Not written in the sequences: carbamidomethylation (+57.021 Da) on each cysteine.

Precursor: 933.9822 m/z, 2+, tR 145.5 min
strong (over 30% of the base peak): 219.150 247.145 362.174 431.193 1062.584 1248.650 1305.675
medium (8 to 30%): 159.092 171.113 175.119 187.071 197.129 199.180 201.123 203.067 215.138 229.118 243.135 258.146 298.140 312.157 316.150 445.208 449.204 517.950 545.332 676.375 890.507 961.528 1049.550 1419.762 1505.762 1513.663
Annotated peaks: [(171.113, "internal LG"), (187.071, "internal GE"), (197.129, "internal TI-H2O"), (201.123, "internal SL"), (203.067, "internal DS"), (215.138, "internal TI"), (219.150, "a2"), (229.118, "internal DL"), (247.145, "b2"), (258.146, "internal SLG"), (298.140, "internal DSL-H2O"), (316.150, "internal DSL"), (362.174, "b3"), (431.193, "b4-H2O"), (449.204, "b4"), (545.332, "y5"), (676.375, "y6"), (890.507, "y8"), (961.528, "y9"), (1062.584, "y10"), (1248.650, "y12"), (1305.675, "y13"), (1505.762, "y15")]
Plausible peptides:
#1 FVDSLGGETATIMGDLLK: confident
PTMs: none; Chemical formula: C82H135N19O28S; Precursor mass error: +2.9 ppm; Explained intensity: 83%; Protein: V-type proton ATPase subunit (VAT3, B8CC80); Order taken from the database: F1-V2, G7-E8, T11-I12, G14-K18

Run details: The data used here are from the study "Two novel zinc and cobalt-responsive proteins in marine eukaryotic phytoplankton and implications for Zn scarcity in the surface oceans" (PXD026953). Experimental condition: organism: Thalassiosira pseudonana; strain: CCMP1335; material: whole cells; treatment: cobalt added (no zinc); time: log phase; medium: EDTA-buffered trace metal seawater medium. The enzyme used for digestion was trypsin. Run on Q Exactive.